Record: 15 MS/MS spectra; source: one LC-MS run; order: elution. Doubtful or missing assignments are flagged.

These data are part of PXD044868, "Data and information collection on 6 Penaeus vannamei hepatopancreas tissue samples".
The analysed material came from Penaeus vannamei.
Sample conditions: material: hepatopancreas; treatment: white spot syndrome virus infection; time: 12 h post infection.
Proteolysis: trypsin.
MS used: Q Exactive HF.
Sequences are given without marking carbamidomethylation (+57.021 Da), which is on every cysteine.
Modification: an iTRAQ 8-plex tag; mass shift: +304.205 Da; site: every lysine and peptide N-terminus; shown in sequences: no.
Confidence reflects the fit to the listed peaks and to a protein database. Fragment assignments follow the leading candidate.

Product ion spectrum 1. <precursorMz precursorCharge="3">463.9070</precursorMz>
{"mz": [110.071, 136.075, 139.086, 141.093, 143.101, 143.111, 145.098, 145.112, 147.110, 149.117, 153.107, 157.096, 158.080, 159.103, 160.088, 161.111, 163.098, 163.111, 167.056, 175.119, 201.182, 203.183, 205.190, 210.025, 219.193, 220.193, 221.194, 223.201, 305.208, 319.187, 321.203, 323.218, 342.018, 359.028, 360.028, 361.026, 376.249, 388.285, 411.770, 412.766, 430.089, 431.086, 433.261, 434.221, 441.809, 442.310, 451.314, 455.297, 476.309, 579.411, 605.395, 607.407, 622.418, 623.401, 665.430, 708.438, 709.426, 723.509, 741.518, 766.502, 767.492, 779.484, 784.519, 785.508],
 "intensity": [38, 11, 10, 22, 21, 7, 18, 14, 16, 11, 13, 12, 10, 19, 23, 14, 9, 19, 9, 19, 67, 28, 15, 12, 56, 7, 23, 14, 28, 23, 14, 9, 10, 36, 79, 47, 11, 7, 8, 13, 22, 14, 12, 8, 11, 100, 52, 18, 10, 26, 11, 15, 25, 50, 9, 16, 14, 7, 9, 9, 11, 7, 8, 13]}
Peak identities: nothing assigned
Call: not identified

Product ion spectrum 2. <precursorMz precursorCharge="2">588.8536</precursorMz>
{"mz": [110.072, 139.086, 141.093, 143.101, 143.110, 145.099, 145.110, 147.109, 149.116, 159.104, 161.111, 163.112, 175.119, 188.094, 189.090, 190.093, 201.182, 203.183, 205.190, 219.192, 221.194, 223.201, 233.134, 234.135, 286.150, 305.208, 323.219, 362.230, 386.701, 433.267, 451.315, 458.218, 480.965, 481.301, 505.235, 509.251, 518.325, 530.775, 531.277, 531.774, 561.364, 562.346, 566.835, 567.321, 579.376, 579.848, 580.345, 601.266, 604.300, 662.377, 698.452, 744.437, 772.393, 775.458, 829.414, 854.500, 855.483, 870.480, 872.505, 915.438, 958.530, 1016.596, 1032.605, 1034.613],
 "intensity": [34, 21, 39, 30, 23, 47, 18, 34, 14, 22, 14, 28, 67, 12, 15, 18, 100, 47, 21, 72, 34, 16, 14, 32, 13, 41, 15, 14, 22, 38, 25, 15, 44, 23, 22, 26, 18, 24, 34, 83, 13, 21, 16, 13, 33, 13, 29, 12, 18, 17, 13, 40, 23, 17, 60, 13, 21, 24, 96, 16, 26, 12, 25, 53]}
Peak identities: {"y1": 175.119, "y6": 744.437, "b1": 433.267, "b3": 662.377, "b4": 775.458, "y2-NH3": 286.150, "precursor-H2O(2+)": 579.848, "precursor-NH3(2+)": 580.345}
Call: QTQLVQR (0.30) or other (0.70)

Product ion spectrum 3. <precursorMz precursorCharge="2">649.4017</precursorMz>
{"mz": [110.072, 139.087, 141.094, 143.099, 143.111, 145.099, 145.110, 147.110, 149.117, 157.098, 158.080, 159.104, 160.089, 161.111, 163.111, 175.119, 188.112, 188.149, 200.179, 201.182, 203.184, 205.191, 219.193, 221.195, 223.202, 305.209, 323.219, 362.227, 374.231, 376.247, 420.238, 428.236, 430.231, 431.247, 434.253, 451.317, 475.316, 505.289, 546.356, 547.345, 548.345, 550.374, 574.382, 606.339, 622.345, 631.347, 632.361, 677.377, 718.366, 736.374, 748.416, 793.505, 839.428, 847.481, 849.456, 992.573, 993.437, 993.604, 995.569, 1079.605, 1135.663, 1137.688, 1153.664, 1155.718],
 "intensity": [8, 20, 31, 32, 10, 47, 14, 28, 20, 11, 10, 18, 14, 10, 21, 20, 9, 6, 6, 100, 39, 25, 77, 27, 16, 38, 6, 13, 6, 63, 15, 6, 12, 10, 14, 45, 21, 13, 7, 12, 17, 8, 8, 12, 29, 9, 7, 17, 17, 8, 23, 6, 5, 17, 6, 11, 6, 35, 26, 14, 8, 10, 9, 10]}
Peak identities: {"y1": 451.317, "y5": 793.505, "b1": 376.247, "b2": 505.289, "b3": 606.339, "b4": 677.377, "b5": 748.416, "b6": 847.481}
Call: AETAAVK (0.80) or other (0.20)

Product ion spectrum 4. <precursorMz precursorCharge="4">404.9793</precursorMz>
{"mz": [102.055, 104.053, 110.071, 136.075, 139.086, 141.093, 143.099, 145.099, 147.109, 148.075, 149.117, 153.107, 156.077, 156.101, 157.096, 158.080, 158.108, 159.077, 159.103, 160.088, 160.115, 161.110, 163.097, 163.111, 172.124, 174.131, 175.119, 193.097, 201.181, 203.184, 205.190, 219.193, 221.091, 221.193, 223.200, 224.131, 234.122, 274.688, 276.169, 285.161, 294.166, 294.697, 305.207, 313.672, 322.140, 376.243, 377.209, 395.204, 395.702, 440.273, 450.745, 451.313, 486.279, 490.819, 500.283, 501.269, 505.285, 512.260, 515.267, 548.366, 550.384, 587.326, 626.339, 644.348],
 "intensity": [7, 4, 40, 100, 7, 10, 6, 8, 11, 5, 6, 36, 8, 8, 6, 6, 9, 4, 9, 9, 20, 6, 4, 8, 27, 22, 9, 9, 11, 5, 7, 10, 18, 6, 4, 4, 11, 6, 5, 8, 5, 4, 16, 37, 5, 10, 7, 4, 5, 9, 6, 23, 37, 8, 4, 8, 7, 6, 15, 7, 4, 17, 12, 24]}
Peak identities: {"y1": 451.313, "y2(2+)": 294.697, "b3(2+)": 377.209, "b4(2+)": 450.745, "b5(2+)": 515.267, "imm E": 102.055, "imm H": 110.071, "imm Y": 136.075}
Call: RYEFEHK (0.30) or other (0.70)

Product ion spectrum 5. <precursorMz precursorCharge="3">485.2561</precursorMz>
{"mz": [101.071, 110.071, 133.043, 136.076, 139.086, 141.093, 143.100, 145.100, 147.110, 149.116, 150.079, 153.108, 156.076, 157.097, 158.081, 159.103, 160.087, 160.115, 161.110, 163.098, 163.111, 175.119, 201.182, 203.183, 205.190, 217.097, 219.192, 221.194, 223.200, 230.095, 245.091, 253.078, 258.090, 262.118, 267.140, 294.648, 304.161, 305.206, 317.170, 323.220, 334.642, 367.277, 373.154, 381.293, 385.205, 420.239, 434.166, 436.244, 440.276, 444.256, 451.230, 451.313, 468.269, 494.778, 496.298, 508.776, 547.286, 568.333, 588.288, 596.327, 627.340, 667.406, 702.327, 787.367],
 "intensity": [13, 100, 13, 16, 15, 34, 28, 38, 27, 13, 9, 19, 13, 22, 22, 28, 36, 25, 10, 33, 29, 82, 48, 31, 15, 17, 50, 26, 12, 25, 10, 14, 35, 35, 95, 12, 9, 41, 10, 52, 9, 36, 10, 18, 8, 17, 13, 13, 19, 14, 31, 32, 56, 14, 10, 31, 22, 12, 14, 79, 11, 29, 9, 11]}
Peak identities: {"y1": 175.119, "y2": 304.161, "y3": 451.230, "y4": 588.288, "y4(2+)": 294.648, "y5": 702.327, "imm H": 110.071}
Call: FNVSNHFER (0.55) or other (0.45)

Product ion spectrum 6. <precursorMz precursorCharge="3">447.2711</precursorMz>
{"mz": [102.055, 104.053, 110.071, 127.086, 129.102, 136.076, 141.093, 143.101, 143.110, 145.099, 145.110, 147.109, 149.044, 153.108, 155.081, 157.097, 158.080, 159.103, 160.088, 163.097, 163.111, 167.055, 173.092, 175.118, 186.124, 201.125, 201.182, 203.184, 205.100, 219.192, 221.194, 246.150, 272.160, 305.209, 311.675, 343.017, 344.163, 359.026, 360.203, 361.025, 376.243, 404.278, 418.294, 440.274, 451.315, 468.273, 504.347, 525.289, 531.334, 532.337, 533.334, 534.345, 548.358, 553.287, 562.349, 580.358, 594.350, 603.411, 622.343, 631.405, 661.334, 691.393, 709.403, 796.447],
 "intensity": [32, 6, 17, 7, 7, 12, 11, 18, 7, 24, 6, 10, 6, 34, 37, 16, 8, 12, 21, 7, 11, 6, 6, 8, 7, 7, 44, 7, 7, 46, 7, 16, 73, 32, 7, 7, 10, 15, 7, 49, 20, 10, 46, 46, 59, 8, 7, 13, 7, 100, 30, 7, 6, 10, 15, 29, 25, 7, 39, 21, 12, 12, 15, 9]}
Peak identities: {"y1": 451.315, "y2": 580.358, "y3": 709.403, "b1": 376.243, "b3": 532.337, "b4": 631.405, "y2-H2O": 562.349, "y3-H2O": 691.393, "a3": 504.347, "a4": 603.411, "imm E": 102.055, "tag ion": 305.209}
Call: AVGVEEK (0.85) or other (0.15)
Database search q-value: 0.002
Order not shown by the fragments: V2-G3

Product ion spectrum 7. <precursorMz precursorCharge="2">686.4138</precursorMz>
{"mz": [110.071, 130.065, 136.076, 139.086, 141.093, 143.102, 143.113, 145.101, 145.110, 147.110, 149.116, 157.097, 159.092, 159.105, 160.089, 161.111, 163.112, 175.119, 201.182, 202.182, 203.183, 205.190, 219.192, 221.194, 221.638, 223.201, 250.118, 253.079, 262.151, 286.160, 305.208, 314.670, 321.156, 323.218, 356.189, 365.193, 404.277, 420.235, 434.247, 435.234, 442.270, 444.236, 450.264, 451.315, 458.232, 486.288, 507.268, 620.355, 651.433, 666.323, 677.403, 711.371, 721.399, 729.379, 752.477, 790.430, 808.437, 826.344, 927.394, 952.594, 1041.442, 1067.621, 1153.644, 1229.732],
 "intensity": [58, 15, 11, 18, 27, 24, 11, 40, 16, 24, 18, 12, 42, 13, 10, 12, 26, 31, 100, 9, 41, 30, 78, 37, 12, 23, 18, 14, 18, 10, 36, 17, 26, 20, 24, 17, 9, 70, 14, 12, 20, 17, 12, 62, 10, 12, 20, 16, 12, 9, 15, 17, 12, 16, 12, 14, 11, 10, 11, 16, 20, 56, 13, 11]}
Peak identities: {"y1": 451.315, "y3": 651.433, "y4": 752.477, "y6": 952.594, "b1": 420.235, "b2": 507.268, "b3": 620.355, "b4": 721.399, "b5": 808.437, "b5-H2O": 790.430, "precursor-H2O(2+)": 677.403, "tag ion": 305.208}
Call: DSLTSLK (0.90)
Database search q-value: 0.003
Order not shown by the fragments: none
Probably co-isolated: HEGTWVNTCQFESR (3+), giving y1 175.119, y2 262.151, b4 729.379, y6 826.344, y7 927.394, y8 1041.442

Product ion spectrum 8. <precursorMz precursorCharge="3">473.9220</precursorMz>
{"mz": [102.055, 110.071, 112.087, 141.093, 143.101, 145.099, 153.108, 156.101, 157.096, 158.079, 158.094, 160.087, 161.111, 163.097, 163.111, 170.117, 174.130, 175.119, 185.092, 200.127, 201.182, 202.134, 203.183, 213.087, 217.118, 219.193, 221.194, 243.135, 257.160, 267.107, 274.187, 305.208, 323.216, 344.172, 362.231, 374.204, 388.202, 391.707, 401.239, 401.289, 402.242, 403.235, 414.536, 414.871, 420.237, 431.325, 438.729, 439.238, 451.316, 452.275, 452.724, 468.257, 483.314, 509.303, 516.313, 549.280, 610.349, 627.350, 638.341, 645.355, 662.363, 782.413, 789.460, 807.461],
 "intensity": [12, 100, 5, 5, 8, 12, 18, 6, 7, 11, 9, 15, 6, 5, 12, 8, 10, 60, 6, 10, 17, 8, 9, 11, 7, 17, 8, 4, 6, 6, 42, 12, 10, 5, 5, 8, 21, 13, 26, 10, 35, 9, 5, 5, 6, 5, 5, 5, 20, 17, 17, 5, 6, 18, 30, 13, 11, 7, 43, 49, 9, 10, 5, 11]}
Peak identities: {"y1": 175.119, "y2": 274.187, "y3": 403.235, "y4": 516.313, "y5": 645.355, "y6": 782.413, "y6(2+)": 391.707, "b1": 452.275, "b2": 509.303, "b3": 638.341, "b4(2+)": 388.202, "b5(2+)": 452.724, "y1-NH3": 158.094, "y2-NH3": 257.160, "y5-H2O": 627.350, "a3": 610.349, "int. EL": 243.135, "int. EH": 267.107, "imm E": 102.055, "imm H": 110.071, "imm R-NH3": 112.087}
Call: FGEHELEVR (0.99)
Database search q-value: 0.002
Order not shown by the fragments: none

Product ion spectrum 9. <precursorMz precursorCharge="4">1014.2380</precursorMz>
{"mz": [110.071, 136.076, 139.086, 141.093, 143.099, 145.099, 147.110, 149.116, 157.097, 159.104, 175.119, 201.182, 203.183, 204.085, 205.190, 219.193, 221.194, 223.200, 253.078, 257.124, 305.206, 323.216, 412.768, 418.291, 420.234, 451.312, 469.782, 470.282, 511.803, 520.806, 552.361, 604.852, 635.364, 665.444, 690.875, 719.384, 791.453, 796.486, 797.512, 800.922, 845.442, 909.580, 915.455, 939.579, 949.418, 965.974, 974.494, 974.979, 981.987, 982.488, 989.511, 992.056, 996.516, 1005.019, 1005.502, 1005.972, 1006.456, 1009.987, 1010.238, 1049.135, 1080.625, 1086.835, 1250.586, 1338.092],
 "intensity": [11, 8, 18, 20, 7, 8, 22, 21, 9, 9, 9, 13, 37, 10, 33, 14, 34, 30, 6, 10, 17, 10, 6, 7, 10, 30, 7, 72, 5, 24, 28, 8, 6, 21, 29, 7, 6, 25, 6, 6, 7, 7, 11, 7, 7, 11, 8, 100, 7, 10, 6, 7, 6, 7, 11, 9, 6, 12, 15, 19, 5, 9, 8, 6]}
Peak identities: nothing assigned
Call: no confident match

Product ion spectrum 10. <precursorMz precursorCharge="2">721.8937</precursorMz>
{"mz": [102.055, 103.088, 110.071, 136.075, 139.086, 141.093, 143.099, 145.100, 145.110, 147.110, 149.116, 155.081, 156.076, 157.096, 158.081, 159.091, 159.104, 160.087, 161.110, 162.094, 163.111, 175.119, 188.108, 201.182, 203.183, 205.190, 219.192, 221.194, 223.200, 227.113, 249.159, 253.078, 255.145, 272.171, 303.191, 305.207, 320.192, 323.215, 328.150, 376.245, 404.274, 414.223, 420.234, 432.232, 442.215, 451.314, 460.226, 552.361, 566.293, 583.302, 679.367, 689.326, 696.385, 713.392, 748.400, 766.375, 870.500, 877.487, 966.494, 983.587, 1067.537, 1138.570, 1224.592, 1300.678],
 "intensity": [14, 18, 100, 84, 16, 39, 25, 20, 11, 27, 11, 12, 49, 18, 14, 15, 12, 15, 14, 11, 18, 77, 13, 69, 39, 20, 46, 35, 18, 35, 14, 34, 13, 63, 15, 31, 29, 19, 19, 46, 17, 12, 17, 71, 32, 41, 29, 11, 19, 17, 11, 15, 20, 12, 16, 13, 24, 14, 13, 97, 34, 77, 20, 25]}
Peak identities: {"y1": 175.119, "y4": 566.293, "y6": 766.375, "y8": 966.494, "y9": 1067.537, "b1": 376.245, "b6": 877.487, "precursor-NH3(2+)": 713.392, "imm E": 102.055, "imm Y": 136.075}
Call: ATSLAEYVER (0.70) or other (0.30)

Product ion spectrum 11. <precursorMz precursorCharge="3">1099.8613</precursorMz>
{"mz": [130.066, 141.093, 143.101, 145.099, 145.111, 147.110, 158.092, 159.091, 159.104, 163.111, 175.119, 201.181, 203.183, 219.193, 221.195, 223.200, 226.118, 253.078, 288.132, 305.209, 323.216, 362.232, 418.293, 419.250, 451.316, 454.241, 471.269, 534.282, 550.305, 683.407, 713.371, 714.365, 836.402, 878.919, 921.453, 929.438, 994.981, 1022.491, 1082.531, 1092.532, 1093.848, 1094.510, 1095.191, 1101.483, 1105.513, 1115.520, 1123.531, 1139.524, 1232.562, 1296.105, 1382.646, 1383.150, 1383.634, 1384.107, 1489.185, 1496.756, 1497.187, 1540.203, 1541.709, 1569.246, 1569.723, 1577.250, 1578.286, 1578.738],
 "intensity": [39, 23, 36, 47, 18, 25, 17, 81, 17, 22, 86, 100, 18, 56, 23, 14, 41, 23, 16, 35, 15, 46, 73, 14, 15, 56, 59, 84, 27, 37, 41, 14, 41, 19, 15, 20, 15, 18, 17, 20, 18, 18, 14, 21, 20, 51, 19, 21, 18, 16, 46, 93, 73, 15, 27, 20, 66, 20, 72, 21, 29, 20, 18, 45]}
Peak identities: {"y1": 175.119, "y4": 471.269, "y6": 713.371, "y8": 929.438, "y9": 1115.520, "y13": 1541.709, "y16(2+)": 921.453, "y17(2+)": 994.981, "y23(2+)": 1382.646, "b1": 362.232, "b2": 419.250, "b3": 534.282, "b6": 836.402, "b7": 1022.491, "b8": 1123.531, "b13(2+)": 878.919, "y1-NH3": 158.092, "y4-NH3": 454.241, "b8-H2O": 1105.513, "precursor-H2O(3+)": 1093.848, "imm W": 159.091, "y23(2+) M+1": 1383.150}
Call: GGDSSQWTWFSGRPVTEWSENQPQAR (0.99)
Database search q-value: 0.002
Order not shown by the fragments: S4-Q6, S11-R13, P14-E17, S19-E20, N21-Q22, P23-A25

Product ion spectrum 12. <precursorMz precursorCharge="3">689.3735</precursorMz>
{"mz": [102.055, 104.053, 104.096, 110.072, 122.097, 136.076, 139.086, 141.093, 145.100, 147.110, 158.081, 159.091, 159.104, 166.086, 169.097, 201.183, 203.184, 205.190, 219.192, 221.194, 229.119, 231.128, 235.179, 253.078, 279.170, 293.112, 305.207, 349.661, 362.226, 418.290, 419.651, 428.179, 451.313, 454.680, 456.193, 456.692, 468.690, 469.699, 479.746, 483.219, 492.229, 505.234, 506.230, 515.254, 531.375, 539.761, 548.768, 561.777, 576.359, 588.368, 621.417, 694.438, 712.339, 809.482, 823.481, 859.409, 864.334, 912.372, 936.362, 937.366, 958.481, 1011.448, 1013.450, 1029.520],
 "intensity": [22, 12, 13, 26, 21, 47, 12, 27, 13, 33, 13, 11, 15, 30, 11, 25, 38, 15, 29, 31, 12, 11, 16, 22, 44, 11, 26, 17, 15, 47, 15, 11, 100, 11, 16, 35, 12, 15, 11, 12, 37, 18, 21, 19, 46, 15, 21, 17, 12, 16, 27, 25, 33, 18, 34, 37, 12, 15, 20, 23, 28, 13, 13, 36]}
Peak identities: {"y1": 451.313, "y3": 621.417, "y5": 809.482, "b3": 712.339, "b4": 859.409, "b5": 958.481, "b6": 1029.520, "imm E": 102.055, "imm M": 104.053, "imm Y": 136.076}
Call: YEDFVAVEGMGIK (0.90)
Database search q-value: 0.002
Order not shown by the fragments: Y1-D3, V7-E8, G9-M10, G11-I12

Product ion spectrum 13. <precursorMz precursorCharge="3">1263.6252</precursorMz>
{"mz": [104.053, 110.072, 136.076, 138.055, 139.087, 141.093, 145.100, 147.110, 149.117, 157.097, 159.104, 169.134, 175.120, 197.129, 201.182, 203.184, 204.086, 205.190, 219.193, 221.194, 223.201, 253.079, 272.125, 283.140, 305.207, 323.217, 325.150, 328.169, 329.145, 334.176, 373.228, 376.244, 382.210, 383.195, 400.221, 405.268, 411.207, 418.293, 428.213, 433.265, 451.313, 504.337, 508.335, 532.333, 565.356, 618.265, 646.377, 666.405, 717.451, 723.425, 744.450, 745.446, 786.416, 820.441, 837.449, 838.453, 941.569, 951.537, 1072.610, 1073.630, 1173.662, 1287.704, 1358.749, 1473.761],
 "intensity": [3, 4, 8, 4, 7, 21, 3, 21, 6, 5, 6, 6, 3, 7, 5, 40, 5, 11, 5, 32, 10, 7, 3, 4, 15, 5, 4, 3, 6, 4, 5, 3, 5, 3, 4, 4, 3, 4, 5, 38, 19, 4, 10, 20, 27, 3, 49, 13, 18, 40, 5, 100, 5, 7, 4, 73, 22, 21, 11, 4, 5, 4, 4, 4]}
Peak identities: nothing assigned
Call: not identified

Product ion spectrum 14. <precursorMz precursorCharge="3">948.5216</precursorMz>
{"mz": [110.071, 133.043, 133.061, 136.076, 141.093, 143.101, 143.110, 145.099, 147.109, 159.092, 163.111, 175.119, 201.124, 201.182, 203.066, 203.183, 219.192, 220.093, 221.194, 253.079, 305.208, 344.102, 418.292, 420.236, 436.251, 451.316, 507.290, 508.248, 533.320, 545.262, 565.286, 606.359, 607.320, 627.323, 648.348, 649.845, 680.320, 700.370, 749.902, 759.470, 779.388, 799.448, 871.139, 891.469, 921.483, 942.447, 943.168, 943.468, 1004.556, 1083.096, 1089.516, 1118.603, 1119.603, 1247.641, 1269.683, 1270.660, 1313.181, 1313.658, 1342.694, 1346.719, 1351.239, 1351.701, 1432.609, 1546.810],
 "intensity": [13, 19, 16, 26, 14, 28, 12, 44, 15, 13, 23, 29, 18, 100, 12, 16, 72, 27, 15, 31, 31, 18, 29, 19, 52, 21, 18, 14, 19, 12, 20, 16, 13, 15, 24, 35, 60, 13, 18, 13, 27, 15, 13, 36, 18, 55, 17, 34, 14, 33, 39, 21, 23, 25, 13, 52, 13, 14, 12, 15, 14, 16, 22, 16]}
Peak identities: {"y1": 175.119, "y4": 508.248, "y5": 607.320, "y8": 891.469, "y9": 1004.556, "y10": 1118.603, "y11": 1247.641, "y12": 1346.719, "y14": 1546.810, "y17(2+)": 1083.096, "b1": 436.251, "b2": 565.286, "b18(2+)": 1270.660, "y10 M+1": 1119.603}
Call: MENAKDTVVENLGQVVFGER (0.90)
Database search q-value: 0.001
Order not shown by the fragments: A4-D6, T7-V8, G13-V15, F17-G18

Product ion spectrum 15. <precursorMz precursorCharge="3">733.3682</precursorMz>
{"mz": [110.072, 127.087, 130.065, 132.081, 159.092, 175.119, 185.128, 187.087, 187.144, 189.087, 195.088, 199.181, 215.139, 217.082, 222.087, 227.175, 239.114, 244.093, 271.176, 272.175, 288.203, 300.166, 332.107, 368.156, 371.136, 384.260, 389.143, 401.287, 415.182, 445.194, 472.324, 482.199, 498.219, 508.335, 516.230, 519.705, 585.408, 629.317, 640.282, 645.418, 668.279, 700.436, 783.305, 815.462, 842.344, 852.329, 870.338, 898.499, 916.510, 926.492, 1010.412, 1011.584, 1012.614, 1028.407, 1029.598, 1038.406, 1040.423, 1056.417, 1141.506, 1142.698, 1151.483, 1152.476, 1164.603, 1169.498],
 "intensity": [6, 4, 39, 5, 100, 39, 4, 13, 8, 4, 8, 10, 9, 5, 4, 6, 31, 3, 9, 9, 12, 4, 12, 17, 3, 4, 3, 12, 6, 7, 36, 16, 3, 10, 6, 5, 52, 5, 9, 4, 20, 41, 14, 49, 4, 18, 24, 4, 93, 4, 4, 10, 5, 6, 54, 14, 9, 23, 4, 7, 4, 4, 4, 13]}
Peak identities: nothing assigned
Call: none found